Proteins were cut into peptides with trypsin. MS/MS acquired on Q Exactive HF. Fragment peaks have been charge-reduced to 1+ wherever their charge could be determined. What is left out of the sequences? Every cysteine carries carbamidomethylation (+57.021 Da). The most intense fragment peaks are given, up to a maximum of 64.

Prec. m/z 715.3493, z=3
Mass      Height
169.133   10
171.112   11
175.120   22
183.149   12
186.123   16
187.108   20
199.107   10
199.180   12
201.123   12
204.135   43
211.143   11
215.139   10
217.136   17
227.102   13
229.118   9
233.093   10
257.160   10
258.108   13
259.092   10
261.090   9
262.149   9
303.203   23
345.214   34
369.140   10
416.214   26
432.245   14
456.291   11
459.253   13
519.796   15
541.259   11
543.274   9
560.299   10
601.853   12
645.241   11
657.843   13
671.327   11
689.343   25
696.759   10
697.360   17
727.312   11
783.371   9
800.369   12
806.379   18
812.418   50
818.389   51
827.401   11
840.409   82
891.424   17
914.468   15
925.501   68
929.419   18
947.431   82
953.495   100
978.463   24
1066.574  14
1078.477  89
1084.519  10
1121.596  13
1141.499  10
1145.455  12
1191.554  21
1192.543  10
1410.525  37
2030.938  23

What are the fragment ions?
171.112 internal-GI, 183.149 a2, 186.123 y2-18, 187.108 y2-17, 199.107 internal-PE-28, 201.123 internal-EV-28, 204.135 y2, 211.143 b2, 227.102 internal-PE, 229.118 internal-EV, 233.093 internal-ME-28, 258.108 internal-EQ, 259.092 internal-EE, 261.090 internal-ME, 303.203 y3, 432.245 y4, 541.259 internal-PEGKE, 543.274 y5-17, 560.299 y5, 671.327 y6-18, 689.343 y6, 800.369 y7-18, 812.418 a8, 818.389 y7, 840.409 b8, 925.501 a9, 929.419 y8-18, 947.431 y8, 953.495 b9, 1066.574 b10, 1078.477 y9, 1191.554 y10, 2030.938 y18

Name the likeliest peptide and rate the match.
IPEGKEEGIIMEEEQEVGK (confidence 99%)

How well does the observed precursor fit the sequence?
With a calculated m/z of 715.3524, the error comes to -4.4 ppm.

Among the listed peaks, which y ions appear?
y2, y3, y4, y5, y6, y7, y8, y9, y10 and y18.

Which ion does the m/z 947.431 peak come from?
m/z 947.431 is labelled y8, which refers to the last 8 residues (EEEQEVGK), charge 1+.

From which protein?
Isoleucine--tRNA ligase, cytoplasmic (SMACR_07812, A0A8S8ZH26), residues 1051 to 1069.